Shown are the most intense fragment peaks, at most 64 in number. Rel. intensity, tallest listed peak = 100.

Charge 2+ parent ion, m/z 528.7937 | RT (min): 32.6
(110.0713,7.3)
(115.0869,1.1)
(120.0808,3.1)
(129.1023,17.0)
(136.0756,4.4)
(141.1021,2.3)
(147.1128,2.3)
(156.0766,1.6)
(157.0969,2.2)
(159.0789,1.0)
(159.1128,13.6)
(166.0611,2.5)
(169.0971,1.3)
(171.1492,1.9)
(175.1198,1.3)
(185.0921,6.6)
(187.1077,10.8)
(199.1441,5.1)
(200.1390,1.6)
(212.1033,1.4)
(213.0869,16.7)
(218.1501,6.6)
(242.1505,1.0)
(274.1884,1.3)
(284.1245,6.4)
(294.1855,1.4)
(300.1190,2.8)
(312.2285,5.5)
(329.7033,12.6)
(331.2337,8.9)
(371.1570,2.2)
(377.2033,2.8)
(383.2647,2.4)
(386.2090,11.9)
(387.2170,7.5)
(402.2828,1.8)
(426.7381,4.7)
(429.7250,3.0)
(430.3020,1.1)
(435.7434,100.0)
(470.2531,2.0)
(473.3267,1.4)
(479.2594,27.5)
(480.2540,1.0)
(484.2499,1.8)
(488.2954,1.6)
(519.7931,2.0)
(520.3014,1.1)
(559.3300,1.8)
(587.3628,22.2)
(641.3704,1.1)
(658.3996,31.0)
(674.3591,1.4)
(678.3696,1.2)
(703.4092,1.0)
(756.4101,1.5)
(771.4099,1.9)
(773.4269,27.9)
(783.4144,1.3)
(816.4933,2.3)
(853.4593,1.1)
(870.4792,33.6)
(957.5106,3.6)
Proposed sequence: VSPDAGGAKRV
Chance of being right: 99%
Chemical formula: C44H77N15O15
Theoretical neutral mass: 1055.5724 Da
Backbone bonds with an ion: 8 of 10
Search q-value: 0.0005
Observed mass: 1055.573 Da
Fragment annotation: y2 (274.19), y3 (402.28), y6 (587.36), y6²⁺ (294.19), y7 (658.40), y7²⁺ (329.70), y8 (773.43), y8²⁺ (387.22), y9 (870.48), y9²⁺ (435.74), y10 (957.51), y10²⁺ (479.26), b2 (187.11), b10²⁺ (470.25), y7-NH3 (641.37), y9-NH3 (853.46), y9-H2O²⁺ (426.74), b2-H2O (169.10), a2 (159.11), prec-H2O²⁺ (519.79), internal SP-CO (157.10), internal SP (185.09), internal AK (200.14), internal PD (213.09), internal PDA (284.12), internal SPD (300.12), internal SPDA (371.16)

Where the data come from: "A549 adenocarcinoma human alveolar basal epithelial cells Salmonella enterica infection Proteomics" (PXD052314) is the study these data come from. The study's record names Escherichia coli and Homo sapiens. Conditions of this sample: strain: A549; material: cells. Sample preparation did not include digestion with a protease. How were the spectra acquired? On Orbitrap Exploris 480, using HCD.